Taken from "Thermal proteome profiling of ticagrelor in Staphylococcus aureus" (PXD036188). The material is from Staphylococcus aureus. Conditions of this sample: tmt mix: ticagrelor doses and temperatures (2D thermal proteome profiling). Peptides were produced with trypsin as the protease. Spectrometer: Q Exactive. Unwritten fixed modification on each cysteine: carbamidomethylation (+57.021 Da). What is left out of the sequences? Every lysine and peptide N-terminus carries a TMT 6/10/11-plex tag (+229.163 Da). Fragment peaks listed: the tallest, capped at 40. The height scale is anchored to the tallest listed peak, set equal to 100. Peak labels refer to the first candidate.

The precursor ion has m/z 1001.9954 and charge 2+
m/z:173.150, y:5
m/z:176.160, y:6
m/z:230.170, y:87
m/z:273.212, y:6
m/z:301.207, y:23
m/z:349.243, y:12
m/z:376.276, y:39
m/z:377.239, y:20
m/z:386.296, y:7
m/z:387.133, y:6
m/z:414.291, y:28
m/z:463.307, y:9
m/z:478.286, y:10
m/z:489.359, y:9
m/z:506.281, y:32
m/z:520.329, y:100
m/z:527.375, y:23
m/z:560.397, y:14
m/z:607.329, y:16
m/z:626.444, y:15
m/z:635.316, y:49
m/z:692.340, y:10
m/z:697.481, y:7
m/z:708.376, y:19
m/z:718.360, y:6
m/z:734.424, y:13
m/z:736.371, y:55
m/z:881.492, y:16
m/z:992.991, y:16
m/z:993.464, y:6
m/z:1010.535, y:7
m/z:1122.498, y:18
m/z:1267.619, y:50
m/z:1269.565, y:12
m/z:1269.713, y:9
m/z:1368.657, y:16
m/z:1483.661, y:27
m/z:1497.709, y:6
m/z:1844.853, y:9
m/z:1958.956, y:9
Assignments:
mz,ion
376.28,y1
463.31,y2
520.33,y3
734.42,y5
881.49,y6
1010.54,y7
1267.62,y9
1497.71,y11
377.24,b1
506.28,b2
736.37,b4
1122.50,b7
1269.57,b8
1483.66,b10
718.36,b4-H2O
349.24,a1
478.29,a2
607.33,a3
708.38,a4
992.99,precursor-H2O^2
387.13,internal PCE
230.17,intact tag
Proposed sequence: FEETPCEFVDGSK 99%
Mods: only the fixed ones
Formula: C83[13C]8H137N17[15N]2O29S
Calculated mass: 2001.9759 Da
Precursor mass error: +0.2 ppm
Explained intensity: 70%
Protein match: Uncharacterized protein (CNH36_10560, A0AAP2JV11)
Taxon: Staphylococcus aureus
Order not shown by the fragments: E3-T4, P5-C6, V9-D10